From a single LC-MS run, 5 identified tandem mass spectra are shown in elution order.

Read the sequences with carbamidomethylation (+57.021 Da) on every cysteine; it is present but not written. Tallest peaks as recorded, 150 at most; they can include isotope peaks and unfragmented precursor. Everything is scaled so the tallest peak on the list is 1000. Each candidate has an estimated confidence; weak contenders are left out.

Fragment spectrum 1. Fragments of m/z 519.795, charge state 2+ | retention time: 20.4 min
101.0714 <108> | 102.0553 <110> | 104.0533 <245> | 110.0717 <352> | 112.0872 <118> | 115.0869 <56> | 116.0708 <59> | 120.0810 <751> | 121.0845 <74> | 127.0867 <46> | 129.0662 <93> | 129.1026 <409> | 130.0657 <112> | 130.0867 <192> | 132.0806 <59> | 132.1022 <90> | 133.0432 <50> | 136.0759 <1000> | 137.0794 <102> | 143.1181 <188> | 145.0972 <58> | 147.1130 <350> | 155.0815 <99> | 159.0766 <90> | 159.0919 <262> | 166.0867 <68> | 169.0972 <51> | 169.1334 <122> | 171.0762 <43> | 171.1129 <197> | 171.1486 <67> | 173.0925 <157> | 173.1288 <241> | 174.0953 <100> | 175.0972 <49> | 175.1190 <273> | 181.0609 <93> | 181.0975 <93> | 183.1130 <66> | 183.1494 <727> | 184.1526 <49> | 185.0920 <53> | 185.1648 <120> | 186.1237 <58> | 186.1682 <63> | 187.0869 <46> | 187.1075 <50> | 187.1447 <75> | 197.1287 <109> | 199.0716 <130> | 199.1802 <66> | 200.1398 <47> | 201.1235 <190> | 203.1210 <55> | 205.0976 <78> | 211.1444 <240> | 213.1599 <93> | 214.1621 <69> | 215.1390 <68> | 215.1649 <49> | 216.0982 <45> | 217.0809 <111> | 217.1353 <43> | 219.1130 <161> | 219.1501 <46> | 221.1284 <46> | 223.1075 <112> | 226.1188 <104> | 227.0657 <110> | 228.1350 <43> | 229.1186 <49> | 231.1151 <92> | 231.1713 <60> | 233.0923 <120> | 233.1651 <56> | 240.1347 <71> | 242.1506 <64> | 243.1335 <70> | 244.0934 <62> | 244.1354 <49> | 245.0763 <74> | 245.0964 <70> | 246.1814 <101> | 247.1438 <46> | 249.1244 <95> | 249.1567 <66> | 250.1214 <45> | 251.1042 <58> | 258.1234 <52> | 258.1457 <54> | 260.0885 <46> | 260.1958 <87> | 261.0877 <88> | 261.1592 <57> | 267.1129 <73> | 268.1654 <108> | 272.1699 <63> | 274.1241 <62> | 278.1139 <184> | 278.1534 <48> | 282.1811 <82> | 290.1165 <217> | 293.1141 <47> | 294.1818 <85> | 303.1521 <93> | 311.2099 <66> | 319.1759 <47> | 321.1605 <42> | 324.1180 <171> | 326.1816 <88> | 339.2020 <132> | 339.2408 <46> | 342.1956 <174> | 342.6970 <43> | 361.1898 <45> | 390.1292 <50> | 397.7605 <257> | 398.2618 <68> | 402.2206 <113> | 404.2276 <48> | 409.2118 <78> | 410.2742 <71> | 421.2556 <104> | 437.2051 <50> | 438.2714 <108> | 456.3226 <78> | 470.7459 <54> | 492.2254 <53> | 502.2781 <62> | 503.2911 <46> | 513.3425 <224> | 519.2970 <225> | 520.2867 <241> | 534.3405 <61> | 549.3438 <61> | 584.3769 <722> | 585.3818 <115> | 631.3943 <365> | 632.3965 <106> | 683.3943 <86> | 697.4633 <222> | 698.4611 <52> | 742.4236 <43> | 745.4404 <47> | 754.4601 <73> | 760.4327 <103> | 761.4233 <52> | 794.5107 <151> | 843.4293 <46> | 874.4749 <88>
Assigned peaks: 147.1130 is y(1) +K | 246.1814 is y(2) +V | 456.3226 is y(4) +PL | 513.3425 is y(5) +G | 584.3769 is y(6) +A | 697.4633 is y(7) +I | 794.5107 is y(8) +P | 397.7605 is y(8)²⁺ | 245.0763 is b(2) +ED | 129.1026 is y(1)-H2O | 130.0867 is y(1)-NH3 | 227.0657 is b(2)-H2O | 324.1180 is b(3)-H2O | 437.2051 is b(4)-H2O | 874.4749 is b(9)-H2O | 102.0553 is a(1) | 217.0809 is a(2) | 226.1188 is int(AGP) | 242.1506 is int(IAG) | 268.1654 is int(GPL) | 282.1811 is int(PIA) | 339.2020 is int(PIAG) | 549.3438 is int(PIAGPL) | 398.2618 is y(8)²⁺ 13C | 585.3818 is y(6) 13C | 698.4611 is y(7) 13C
ID: EDPIAGPLVK - confident
From protein: Asparagine--tRNA ligase, cytoplasmic (DED81, P38707); Location: 372-381; Cleavage: one end was not made by the enzyme

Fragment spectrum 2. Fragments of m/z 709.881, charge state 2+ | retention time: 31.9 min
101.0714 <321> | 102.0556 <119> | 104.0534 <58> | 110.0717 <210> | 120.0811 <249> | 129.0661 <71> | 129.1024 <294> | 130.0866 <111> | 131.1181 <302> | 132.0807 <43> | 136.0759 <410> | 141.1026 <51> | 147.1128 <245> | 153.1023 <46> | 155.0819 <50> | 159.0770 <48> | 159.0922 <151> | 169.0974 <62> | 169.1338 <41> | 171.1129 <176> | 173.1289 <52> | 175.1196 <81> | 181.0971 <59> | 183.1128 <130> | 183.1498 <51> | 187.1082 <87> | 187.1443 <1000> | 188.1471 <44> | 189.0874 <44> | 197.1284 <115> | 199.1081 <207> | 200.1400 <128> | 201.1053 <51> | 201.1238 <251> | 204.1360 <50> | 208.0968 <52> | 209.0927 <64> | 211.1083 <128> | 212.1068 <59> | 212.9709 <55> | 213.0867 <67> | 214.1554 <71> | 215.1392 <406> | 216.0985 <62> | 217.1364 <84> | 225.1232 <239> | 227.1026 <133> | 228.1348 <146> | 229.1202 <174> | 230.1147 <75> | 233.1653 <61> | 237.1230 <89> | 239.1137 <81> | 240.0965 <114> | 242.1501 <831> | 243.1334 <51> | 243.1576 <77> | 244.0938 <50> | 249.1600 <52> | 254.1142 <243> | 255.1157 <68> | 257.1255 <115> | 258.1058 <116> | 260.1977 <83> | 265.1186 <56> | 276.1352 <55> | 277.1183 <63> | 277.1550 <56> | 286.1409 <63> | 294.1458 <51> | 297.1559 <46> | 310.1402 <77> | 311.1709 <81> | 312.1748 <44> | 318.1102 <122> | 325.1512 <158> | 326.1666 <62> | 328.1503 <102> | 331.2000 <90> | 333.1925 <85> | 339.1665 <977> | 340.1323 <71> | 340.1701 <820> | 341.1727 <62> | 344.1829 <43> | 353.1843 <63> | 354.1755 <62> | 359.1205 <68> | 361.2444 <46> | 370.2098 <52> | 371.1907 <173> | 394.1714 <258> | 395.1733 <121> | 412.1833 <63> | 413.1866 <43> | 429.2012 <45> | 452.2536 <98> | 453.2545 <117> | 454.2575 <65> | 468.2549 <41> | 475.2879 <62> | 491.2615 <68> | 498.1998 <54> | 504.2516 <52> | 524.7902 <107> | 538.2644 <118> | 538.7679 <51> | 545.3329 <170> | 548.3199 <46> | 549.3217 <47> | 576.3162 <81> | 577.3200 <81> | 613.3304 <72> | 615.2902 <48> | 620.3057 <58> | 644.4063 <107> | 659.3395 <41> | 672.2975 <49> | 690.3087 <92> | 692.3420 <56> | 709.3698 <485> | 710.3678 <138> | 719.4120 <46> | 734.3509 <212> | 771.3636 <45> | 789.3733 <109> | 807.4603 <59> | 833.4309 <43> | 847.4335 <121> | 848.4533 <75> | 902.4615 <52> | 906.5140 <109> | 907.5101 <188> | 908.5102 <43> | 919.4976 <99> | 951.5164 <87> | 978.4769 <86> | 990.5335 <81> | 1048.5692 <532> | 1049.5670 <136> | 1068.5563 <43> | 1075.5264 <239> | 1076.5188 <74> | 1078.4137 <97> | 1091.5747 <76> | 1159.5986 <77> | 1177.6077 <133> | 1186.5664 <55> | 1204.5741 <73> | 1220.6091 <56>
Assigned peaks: 147.1128 is y(1) +K | 260.1977 is y(2) +I | 545.3329 is y(5) +GEV | 644.4063 is y(6) +V | 807.4603 is y(7) +Y | 951.5164 is y(9) +GS | 1048.5692 is y(10) +P | 524.7902 is y(10)²⁺ | 1177.6077 is y(11) +E | 242.1501 is b(2) +LQ | 371.1907 is b(3) +E | 468.2549 is b(4) +P | 129.1024 is y(1)-H2O | 130.0866 is y(1)-NH3 | 1159.5986 is y(11)-H2O | 225.1232 is b(2)-NH3 | 353.1843 is b(3)-H2O | 214.1554 is a(2) | 286.1409 is int(VGE) | 412.1833 is int(QEPG) | 101.0714 is Imm-Q | 102.0556 is Imm-E | 136.0759 is Imm-Y | 1049.5670 is y(10) 13C
ID: LQEPGSYVGEVIK - confident
From protein: 26S proteasome regulatory subunit 8 homolog (RPT6, Q01939); Location: 65-77; Cleavage: one end was not made by the enzyme

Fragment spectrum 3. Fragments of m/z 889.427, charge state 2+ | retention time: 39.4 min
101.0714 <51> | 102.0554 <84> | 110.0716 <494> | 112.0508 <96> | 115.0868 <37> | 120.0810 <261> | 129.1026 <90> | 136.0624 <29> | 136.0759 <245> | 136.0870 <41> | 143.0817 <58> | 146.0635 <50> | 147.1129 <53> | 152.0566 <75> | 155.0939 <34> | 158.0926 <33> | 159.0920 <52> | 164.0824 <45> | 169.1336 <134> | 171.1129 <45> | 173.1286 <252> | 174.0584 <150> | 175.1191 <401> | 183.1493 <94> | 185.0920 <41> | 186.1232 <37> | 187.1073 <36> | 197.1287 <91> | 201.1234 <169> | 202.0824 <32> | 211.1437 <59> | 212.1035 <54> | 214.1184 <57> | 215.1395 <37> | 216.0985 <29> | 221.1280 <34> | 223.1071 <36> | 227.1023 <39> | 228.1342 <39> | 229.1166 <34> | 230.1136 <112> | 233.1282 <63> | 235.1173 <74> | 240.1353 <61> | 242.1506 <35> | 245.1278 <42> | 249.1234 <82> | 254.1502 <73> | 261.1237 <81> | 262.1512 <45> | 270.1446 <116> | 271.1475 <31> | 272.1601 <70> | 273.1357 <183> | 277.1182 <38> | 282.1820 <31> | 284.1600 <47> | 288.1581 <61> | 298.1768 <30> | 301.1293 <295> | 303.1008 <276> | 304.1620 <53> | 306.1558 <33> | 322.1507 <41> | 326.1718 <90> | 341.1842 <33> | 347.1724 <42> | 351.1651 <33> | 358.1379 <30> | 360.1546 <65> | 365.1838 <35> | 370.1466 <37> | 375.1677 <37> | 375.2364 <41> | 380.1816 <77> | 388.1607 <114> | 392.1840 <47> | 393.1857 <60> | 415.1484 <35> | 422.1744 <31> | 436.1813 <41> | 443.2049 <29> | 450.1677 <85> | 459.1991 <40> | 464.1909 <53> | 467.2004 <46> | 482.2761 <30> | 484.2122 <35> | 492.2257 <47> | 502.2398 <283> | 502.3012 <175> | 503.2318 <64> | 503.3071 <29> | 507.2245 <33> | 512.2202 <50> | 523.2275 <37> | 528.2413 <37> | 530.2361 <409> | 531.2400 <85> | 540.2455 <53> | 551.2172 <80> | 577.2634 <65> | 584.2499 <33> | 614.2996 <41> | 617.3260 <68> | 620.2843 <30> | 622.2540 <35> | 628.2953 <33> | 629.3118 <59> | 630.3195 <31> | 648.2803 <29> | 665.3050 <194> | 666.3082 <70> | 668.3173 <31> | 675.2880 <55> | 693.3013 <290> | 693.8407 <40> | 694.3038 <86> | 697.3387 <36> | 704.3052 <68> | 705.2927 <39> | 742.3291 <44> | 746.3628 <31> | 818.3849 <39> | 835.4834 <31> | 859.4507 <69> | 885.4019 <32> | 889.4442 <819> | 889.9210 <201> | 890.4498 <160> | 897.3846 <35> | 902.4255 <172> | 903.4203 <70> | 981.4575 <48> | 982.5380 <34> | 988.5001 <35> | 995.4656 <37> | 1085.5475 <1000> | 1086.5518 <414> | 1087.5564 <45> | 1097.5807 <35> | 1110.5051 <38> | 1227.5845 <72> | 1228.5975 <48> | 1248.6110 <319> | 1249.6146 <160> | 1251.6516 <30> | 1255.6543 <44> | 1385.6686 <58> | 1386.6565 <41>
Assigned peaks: 175.1191 is y(1) +R | 502.3012 is y(4) +LVD | 617.3260 is y(5) +D | 746.3628 is y(6) +E | 859.4507 is y(7) +I | 988.5001 is y(8) +E | 1085.5475 is y(9) +P | 1248.6110 is y(10) +Y | 1385.6686 is y(11) +H | 818.3849 is y(13)²⁺ +SY | 143.0817 is b(2) +AA | 230.1136 is b(3) +S | 530.2361 is b(5) +YH | 693.3013 is b(6) +Y | 158.0926 is y(1)-NH3 | 212.1035 is b(3)-H2O | 375.1677 is b(4)-H2O | 512.2202 is b(5)-H2O | 675.2880 is b(6)-H2O | 115.0868 is a(2) | 502.2398 is a(5) | 665.3050 is a(6) | 388.1607 is int(SYH) | 459.1991 is int(ASYH) | 464.1909 is int(YHY) | 697.3387 is int(PEIEDL) | 102.0554 is Imm-E | 110.0716 is Imm-H | 136.0759 is Imm-Y | 503.3071 is y(4) 13C | 531.2400 is b(5) 13C | 666.3082 is a(6) 13C | 694.3038 is b(6) 13C | 1086.5518 is y(9) 13C | 1087.5564 is y(9) 13C2 | 1249.6146 is y(10) 13C
ID: AASYHYPEIEDLVDR - confident
From protein: Large ribosomal subunit protein uL10 (RPP0, P05317); Location: 252-266; Cleavage: one end was not made by the enzyme

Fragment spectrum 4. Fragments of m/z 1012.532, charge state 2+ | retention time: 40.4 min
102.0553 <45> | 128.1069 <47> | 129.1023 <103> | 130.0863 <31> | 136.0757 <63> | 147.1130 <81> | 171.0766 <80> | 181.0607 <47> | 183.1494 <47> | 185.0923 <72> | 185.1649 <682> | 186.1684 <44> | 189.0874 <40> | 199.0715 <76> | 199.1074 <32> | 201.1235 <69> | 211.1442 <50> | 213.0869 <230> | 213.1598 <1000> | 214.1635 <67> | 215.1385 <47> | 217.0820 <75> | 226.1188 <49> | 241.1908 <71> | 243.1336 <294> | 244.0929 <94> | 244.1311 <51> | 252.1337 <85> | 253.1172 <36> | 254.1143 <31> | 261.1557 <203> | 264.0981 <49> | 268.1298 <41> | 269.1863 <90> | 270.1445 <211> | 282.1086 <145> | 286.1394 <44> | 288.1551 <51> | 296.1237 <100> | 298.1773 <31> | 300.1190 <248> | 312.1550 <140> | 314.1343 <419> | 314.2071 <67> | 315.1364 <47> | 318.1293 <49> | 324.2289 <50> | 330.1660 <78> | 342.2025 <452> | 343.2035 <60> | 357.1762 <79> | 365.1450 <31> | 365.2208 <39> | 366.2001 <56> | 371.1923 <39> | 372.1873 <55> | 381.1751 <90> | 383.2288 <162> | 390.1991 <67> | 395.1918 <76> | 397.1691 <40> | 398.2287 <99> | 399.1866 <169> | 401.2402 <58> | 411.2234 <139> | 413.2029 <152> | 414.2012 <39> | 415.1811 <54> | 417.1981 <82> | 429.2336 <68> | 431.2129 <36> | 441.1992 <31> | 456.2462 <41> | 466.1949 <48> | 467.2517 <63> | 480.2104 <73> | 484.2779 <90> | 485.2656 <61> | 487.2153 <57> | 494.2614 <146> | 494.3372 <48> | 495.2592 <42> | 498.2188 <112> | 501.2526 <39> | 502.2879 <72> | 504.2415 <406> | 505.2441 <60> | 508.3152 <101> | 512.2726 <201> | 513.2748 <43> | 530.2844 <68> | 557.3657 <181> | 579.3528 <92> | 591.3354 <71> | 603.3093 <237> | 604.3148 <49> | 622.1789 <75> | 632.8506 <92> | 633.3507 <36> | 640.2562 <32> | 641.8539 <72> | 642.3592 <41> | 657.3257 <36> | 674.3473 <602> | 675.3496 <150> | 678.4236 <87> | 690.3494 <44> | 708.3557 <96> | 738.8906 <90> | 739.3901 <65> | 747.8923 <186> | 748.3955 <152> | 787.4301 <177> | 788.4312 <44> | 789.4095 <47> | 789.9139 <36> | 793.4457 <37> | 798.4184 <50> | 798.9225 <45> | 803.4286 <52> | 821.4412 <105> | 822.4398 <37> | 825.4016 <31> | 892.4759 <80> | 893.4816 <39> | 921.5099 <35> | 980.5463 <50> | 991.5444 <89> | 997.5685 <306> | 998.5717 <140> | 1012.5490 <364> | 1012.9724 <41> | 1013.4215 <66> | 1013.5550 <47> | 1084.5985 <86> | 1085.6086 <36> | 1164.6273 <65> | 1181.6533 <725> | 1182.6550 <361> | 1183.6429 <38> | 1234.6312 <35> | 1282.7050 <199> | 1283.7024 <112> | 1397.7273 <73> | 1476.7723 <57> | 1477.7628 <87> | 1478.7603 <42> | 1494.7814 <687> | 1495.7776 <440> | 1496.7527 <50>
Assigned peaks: 147.1130 is y(1) +K | 261.1557 is y(2) +N | 390.1991 is y(3) +E | 504.2415 is y(4) +N | 603.3093 is y(5) +V | 674.3473 is y(6) +A | 787.4301 is y(7) +I | 997.5685 is y(9) +PL | 1084.5985 is y(10) +S | 1181.6533 is y(11) +P | 591.3354 is y(11)²⁺ | 1282.7050 is y(12) +T | 641.8539 is y(12)²⁺ | 1397.7273 is y(13) +D | 1494.7814 is y(14) +P | 747.8923 is y(14)²⁺ | 798.4184 is y(15)²⁺ +T | 213.1598 is b(2) +VL | 342.2025 is b(3) +E | 429.2336 is b(4) +S | 530.2844 is b(5) +T | 129.1023 is y(1)-H2O | 130.0863 is y(1)-NH3 | 244.1311 is y(2)-NH3 | 372.1873 is y(3)-H2O | 487.2153 is y(4)-NH3 | 657.3257 is y(6)-NH3 | 980.5463 is y(9)-NH3 | 1164.6273 is y(11)-NH3 | 632.8506 is y(12)-H2O²⁺ | 1476.7723 is y(14)-H2O | 1477.7628 is y(14)-NH3 | 738.8906 is y(14)-H2O²⁺ | 789.4095 is y(15)-H2O²⁺ | 411.2234 is b(4)-H2O | 512.2726 is b(5)-H2O | 825.4016 is b(8)-H2O | 185.1649 is a(2) | 314.2071 is a(3) | 401.2402 is a(4) | 502.2879 is a(5) | 171.0766 is int(ST-H2O) | 183.1494 is int(PL-CO) | 185.0923 is int(PS) | 189.0874 is int(ST) | 199.0715 is int(ES-H2O) | 199.1074 is int(TP) | 211.1442 is int(PL) | 213.0869 is int(PD) | 215.1385 is int(LE-CO) | 217.0820 is int(ES) | 243.1336 is int(LE) | 244.0929 is int(NE) | 268.1298 is int(STP-H2O) | 286.1394 is int(STP) | 296.1237 is int(TPD-H2O) | 298.1773 is int(SPL) | 300.1190 is int(EST-H2O) | 312.1550 is int(LES-H2O) | 314.1343 is int(TPD) | 318.1293 is int(EST) | 324.2289 is int(PLI) | 330.1660 is int(LES) | 414.2012 is int(AVNE) | 415.1811 is int(ESTP) | 431.2129 is int(LEST) | 494.3372 is int(PLIAV) | 498.2188 is int(PDTPS) | 508.3152 is int(PSPLI) | 579.3528 is int(PSPLIA) | 102.0553 is Imm-E | 186.1684 is a(2) 13C | 214.1635 is b(2) 13C | 315.1364 is int(TPD) 13C | 343.2035 is b(3) 13C | 505.2441 is y(4) 13C | 513.2748 is b(5)-H2O 13C | 604.3148 is y(5) 13C | 633.3507 is y(12)-H2O²⁺ 13C | 642.3592 is y(12)²⁺ 13C | 675.3496 is y(6) 13C | 739.3901 is y(14)-H2O²⁺ 13C | 748.3955 is y(14)²⁺ 13C | 788.4312 is y(7) 13C | 789.9139 is y(15)-H2O²⁺ 13C | 798.9225 is y(15)²⁺ 13C | 998.5717 is y(9) 13C | 1085.6086 is y(10) 13C | 1182.6550 is y(11) 13C | 1283.7024 is y(12) 13C | 1478.7603 is y(14)-NH3 13C | 1495.7776 is y(14) 13C
ID: VLESTPDTPSPLIAVNENK - confident
From protein: ATP-dependent 6-phosphofructokinase subunit beta (PFK2, P16862); Location: 507-525; Cleavage: one end was not made by the enzyme

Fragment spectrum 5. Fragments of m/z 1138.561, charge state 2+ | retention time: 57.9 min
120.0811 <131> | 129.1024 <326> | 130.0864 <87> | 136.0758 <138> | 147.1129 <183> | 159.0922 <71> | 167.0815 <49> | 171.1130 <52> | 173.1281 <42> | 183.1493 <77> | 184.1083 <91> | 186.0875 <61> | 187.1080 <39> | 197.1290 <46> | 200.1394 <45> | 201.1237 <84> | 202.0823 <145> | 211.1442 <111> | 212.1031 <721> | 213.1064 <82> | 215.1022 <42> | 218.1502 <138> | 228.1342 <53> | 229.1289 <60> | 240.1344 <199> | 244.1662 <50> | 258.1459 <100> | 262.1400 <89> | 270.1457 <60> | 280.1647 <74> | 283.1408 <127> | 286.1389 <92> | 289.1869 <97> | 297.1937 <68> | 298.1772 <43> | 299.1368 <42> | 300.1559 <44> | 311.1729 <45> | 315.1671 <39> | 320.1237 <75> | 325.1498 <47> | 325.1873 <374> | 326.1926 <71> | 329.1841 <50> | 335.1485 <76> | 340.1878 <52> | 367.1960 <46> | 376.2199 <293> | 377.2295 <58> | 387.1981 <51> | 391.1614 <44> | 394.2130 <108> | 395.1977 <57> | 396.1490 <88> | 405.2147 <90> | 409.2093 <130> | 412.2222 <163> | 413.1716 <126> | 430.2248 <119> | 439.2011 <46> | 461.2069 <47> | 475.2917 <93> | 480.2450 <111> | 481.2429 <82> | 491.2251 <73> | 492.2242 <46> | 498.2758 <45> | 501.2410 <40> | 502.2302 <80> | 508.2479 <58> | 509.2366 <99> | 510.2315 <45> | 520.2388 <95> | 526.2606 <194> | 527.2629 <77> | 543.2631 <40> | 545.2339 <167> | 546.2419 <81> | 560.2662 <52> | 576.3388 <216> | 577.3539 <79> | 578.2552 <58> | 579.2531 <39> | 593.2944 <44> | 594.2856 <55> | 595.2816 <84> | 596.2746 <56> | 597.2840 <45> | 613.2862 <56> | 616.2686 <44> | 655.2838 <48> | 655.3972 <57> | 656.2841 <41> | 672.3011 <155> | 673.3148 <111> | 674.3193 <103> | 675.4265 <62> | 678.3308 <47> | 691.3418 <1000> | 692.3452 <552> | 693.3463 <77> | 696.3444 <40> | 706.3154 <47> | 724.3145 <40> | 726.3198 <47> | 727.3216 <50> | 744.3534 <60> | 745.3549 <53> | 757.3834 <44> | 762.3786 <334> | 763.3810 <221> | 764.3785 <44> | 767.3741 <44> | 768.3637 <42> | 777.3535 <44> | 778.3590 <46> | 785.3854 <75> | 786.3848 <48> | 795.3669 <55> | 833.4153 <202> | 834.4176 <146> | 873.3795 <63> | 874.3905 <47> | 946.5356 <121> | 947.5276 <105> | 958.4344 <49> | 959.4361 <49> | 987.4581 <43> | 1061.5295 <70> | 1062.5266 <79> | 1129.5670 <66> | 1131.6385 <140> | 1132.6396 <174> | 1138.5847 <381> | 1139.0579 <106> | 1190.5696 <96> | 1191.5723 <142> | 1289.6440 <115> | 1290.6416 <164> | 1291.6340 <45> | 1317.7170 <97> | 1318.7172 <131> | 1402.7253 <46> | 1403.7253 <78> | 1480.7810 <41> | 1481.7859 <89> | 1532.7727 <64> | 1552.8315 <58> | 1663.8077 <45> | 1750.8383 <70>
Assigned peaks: 147.1129 is y(1) +K | 262.1400 is y(2) +D | 409.2093 is y(3) +F | 480.2450 is y(4) +A | 594.2856 is y(5) +N | 691.3418 is y(6) +P | 762.3786 is y(7) +A | 833.4153 is y(8) +A | 1061.5295 is y(10) +DI | 1190.5696 is y(11) +E | 1289.6440 is y(12) +V | 1402.7253 is y(13) +I | 202.0823 is b(2) +SN | 299.1368 is b(3) +P | 526.2606 is b(5) +NL | 873.3795 is b(8) +SME | 129.1024 is y(1)-H2O | 130.0864 is y(1)-NH3 | 757.3834 is y(14)-H2O²⁺ | 396.1490 is b(4)-NH3 | 508.2479 is b(5)-H2O | 509.2366 is b(5)-NH3 | 595.2816 is b(6)-H2O | 596.2746 is b(6)-NH3 | 726.3198 is b(7)-H2O | 1663.8077 is b(16)-H2O | 240.1344 is int(AAP) | 283.1408 is int(APN) | 300.1559 is int(DIA) | 315.1671 is int(NLS) | 325.1873 is int(PNL) | 412.2222 is int(PNLS) | 461.2069 is int(LSME) | 543.2631 is int(PNLSM) | 545.2339 is int(PNAFD) | 672.3011 is int(PNLSME) | 120.0811 is Imm-F | 326.1926 is int(PNL) 13C | 527.2629 is b(5) 13C | 546.2419 is int(PNAFD) 13C | 692.3452 is y(6) 13C | 693.3463 is y(6) 13C2 | 727.3216 is b(7)-H2O 13C | 763.3810 is y(7) 13C | 764.3785 is y(7) 13C2 | 834.4176 is y(8) 13C | 874.3905 is b(8) 13C | 1062.5266 is y(10) 13C | 1191.5723 is y(11) 13C | 1290.6416 is y(12) 13C | 1291.6340 is y(12) 13C2 | 1403.7253 is y(13) 13C
ID: SNPNLSMEIVEDIAAPNAFDK isolated at M+1 - fairly confident
From protein: Putative uncharacterized oxidoreductase YGL039W (YGL039W, P53183); Location: 51-71

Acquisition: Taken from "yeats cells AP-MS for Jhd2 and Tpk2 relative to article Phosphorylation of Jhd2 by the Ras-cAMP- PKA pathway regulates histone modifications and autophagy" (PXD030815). organism=Saccharomyces cerevisiae. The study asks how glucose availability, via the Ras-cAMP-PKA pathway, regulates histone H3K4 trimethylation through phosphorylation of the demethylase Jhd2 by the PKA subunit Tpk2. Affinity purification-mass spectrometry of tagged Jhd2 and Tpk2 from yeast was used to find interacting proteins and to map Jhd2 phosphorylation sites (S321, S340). The sample: material: affinity-purified protein complexes from cell lysate; medium: YPD rich medium; time: grown to OD600 1.0; extract: anti-FLAG or IgG bead affinity purification, on-bead trypsin digest. Digest: trypsin. Precursors were fragmented using HCD; instrument: Q Exactive HF.